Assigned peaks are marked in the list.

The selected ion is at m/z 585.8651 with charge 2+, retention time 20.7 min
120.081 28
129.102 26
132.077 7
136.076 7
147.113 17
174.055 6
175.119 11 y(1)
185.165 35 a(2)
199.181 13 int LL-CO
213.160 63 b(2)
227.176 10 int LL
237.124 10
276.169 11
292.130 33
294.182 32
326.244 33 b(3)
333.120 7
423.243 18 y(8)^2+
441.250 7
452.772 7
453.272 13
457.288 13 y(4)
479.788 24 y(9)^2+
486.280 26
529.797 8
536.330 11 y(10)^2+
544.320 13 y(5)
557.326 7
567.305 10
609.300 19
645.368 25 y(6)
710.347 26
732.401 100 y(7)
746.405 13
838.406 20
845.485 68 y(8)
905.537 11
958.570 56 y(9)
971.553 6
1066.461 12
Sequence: VLLLSTSPGKR, near certain, 99%
PTMs: none
Formula: C52H95N15O15
Calculated mass: 1169.7132 Da
Precursor mass error: +2.1 ppm
Intensity explained: 57%
Source protein: NADPH-dependent FMN reductase (Celly_3019, F0RCV4)
Location: 108-118
Observed mass: 1169.716 Da
Residues whose order the peaks leave open: P8-K10

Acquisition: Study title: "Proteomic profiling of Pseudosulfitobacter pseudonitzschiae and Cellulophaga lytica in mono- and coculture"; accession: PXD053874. Species listed for the study: Cellulophaga lytica and Pseudosulfitobacter pseudonitzschiae. Experimental condition: material: cells from agar colonies; medium: RMAR agar (1.2% agar). Enzymatic digestion was performed using trypsin. MS/MS on Orbitrap Exploris 480, fragmentation by HCD.